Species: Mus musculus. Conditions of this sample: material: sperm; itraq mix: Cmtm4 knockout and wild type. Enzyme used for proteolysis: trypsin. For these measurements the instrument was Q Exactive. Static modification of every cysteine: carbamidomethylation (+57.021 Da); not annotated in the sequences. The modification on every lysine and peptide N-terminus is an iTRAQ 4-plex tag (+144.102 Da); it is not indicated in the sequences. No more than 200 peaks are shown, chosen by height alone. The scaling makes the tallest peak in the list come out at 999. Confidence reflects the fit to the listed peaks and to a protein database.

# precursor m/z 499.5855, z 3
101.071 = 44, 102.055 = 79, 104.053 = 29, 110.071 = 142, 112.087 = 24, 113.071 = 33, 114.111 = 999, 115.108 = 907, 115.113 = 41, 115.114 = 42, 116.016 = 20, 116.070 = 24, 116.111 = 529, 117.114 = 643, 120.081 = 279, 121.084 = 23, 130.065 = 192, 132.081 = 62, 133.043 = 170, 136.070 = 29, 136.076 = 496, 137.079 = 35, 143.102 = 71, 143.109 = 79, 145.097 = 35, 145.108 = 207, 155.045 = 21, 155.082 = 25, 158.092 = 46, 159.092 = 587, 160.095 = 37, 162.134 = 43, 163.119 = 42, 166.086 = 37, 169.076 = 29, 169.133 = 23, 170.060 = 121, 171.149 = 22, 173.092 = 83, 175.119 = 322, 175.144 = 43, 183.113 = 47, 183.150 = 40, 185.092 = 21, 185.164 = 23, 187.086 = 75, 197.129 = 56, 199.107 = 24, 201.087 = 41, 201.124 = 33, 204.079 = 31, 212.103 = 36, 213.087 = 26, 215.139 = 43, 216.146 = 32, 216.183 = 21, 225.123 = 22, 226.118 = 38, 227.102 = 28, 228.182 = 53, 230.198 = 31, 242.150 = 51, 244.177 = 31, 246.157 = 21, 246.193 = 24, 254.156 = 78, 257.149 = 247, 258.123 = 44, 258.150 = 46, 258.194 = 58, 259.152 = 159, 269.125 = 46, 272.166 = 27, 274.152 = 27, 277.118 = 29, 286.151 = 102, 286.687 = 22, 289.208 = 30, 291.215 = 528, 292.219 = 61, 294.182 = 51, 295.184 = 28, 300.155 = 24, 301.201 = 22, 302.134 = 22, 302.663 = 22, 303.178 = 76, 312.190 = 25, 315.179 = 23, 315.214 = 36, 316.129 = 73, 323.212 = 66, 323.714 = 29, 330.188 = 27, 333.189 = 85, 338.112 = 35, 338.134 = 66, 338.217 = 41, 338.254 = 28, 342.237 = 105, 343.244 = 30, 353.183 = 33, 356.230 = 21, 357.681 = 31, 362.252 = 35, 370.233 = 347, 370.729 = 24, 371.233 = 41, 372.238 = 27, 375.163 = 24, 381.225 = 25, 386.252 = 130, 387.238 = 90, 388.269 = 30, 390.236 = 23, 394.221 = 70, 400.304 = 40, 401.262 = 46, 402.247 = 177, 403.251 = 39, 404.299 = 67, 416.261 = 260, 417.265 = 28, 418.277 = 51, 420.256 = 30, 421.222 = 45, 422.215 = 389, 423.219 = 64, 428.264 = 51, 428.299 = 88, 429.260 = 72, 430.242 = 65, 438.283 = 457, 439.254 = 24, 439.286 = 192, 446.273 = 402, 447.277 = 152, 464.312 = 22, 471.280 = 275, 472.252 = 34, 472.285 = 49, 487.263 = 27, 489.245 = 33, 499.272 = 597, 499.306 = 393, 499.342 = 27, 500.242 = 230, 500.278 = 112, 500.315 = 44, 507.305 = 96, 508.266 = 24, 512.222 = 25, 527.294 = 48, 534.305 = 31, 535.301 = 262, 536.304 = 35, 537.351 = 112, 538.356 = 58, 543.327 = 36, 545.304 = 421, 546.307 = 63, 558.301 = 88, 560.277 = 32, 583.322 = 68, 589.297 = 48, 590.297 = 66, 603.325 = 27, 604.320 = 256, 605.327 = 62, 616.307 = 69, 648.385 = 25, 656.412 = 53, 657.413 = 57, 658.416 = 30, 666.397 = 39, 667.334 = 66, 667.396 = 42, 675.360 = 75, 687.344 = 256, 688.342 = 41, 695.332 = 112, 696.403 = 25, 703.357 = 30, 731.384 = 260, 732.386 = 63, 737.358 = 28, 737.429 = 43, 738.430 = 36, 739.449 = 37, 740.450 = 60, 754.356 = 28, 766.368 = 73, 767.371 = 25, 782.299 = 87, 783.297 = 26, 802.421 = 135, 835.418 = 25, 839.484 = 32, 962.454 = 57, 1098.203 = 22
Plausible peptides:
1. NYICAWELQR [high]
Mods: only the fixed ones | Molecular formula: C64[13C]3H101N18[15N]O18S | Theoretical neutral mass: 1495.7364 Da | Cleavages seen: 9 of 9 | Stretches of unproven order: none
Interpreted peaks: imm(Q) at 101.071 | imm(E) at 102.055 | imm(R-NH3) at 112.087 | tag reporter at 114.111 | tag reporter at 115.108 | tag reporter at 115.113 | tag reporter at 115.114 | tag reporter at 116.111 | tag reporter at 117.114 | imm(C(cam)) at 133.043 | imm(Y) at 136.076 | imm(Y) iso1 at 137.079 | tag ion at 145.108 | y1-NH3 at 158.092 | imm(W) at 159.092 | imm(W) iso1 at 160.095 | y1 at 175.119 | b1 at 259.152 | y2-NH3 at 286.151 | y2 at 303.178 | y5-NH3++ at 357.681 | a2 at 394.221 | y3 at 416.261 | y3 iso1 at 417.265 | b2 at 422.215 | b2 iso1 at 423.219 | a3 at 507.305 | y4-H2O at 527.294 | b3 at 535.301 | b3 iso1 at 536.304 | y4 at 545.304 | y4 iso1 at 546.307 | a4 at 667.334 | b4 at 695.332 | y5 at 731.384 | y5 iso1 at 732.386 | b5 at 766.368 | b5 iso1 at 767.371 | y6 at 802.421 | y7 at 962.454